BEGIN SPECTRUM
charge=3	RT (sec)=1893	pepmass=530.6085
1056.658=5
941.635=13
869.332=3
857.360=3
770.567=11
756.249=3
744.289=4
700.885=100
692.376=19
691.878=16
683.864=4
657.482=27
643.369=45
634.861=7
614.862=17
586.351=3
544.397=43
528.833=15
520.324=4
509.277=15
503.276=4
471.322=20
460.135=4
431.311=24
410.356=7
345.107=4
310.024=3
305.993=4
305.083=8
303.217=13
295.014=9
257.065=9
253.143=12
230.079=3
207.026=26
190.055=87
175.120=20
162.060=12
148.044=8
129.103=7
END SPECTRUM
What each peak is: y1 175.120 | y2 303.217 | y3 431.311 | y4 544.397 | y5 657.482 | y6 770.567 | y8 941.635 | y8^2+ 471.322 | y9 1056.658 | y9^2+ 528.833 | y10^2+ 586.351 | y11^2+ 614.862 | y12^2+ 643.369 | y13^2+ 700.885 | b1 190.055 | b2 305.083 | y9-NH3^2+ 520.324 | y12-NH3^2+ 634.861 | y13-H2O^2+ 691.878 | y13-NH3^2+ 692.376 | b8-CH4SO 756.249 | b9-CH4SO 869.332 | a1 162.060 | prec-CH4SO^3+ 509.277 | internal DGG 230.079 | internal DGGD 345.107
Best hit: (ac)-M(ox)DGGDDGNLIIKKR, high, 99%
PTMs: acetylation on the N-terminus and oxidation on M1
Formula: C65H112N20O24S
Mass error: +9.9 ppm
Cleavages seen: 12 of 13
Taxon: Homo sapiens
Observed mass: 1588.804 Da
Residues whose order the peaks leave open: G7-N8

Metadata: The sample was prepared from Homo sapiens. The protease here was trypsin. Ions fragmented via HCD.